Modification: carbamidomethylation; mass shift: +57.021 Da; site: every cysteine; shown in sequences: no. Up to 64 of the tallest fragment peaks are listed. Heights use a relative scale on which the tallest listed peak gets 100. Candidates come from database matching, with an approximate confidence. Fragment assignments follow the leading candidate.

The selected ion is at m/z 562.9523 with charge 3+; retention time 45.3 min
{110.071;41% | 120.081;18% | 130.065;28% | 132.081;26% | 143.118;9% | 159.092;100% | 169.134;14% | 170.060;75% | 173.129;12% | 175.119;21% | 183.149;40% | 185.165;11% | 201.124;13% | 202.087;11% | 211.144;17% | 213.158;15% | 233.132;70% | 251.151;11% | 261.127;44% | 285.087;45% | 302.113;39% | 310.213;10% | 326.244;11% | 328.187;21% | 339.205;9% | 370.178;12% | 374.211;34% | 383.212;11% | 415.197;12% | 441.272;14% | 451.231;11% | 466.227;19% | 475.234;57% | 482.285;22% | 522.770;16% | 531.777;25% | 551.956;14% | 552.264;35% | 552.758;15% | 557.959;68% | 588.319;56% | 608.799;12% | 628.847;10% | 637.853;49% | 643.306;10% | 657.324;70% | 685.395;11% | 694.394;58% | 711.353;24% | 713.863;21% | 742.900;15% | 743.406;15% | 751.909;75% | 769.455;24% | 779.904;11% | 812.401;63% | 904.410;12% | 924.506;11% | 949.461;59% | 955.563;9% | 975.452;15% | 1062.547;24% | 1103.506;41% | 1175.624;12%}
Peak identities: 175.119 y1, 643.306 y5, 904.410 y7, 975.452 y8, 1103.506 y10, 552.264 y10++, 608.799 y11++, 657.324 y12++, 713.863 y13++, 261.127 b2, 374.211 b3, 310.213 b3-CH4SO, 694.394 b7-H2O, 233.132 a2, 339.205 int PIGA, 110.071 immonium H, 120.081 immonium F
Putative peptide: M[Oxidation]ILPIGAANFHEAMR
Estimated confidence: 99%
Modified residues: oxidation on M1 | Elemental formula: C74H119N21O20S2 | Calculated monoisotopic mass: 1685.8382 Da | Matched intensity: 29% | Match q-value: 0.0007 | Neutral mass: 1685.835 Da | Cleavage: one end was not made by the enzyme | Order not fixed by the main ion series: M1-I2, G6-A7, N9-F10, H11-M14

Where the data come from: Taxon: Scophthalmus maximus. Conditions of this sample: material: liver lipid droplets; time: 48 hours post-injection; treatment: PBS injection (control). Digestion protease: trypsin. The instrument in this experiment was Q Exactive HF; ions were fragmented by HCD.